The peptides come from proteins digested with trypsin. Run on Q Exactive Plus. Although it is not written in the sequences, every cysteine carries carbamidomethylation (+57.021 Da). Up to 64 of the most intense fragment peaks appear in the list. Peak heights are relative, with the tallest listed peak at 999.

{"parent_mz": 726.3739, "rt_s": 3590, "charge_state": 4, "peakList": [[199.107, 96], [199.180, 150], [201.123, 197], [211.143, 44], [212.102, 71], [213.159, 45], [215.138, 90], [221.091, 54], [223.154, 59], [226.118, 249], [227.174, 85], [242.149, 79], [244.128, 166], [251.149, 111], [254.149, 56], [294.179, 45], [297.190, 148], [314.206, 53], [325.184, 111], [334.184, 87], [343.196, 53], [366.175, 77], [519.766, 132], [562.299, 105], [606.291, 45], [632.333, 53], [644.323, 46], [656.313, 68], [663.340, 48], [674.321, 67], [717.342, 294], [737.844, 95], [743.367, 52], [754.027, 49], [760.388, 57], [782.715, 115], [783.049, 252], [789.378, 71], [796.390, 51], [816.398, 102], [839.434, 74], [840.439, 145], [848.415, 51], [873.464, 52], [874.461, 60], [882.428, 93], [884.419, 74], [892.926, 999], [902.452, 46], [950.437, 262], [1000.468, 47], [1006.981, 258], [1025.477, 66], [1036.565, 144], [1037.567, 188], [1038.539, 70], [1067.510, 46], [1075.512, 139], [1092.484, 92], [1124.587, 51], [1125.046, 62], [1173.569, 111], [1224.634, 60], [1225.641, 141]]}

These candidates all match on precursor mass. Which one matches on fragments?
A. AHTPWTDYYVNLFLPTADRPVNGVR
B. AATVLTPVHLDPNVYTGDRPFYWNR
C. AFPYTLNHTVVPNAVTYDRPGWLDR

Candidate B: AATVLTPVHLDPNVYTGDRPFYWNR. b and y ions matched: 0 for A, 15 for B and 0 for C.

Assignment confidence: 99%
Peak identities: 882.428 = y6 | 519.766 = y7++ | 656.313 = y10++ | 737.844 = y11++ | 892.926 = y14++ | 950.437 = y15++ | 1006.981 = y16++ | 1075.512 = y17++ | 717.342 = y17+++ | 1125.046 = y18++ | 1173.569 = y19++ | 782.715 = y19+++ | 816.398 = y20+++ | 244.128 = b3 | 343.196 = b4 | 884.419 = y14-NH3++ | 226.118 = b3-H2O | 325.184 = b4-H2O | 199.107 = int TP | 201.123 = int TV | 212.102 = int PN | 213.159 = int VL | 215.138 = int LT | 223.154 = int HL-CO | 251.149 = int HL | 314.206 = int TVL | 334.184 = int PVH | 366.175 = int HLD | 562.299 = int PVHLD | 783.049 = y19+++ isotope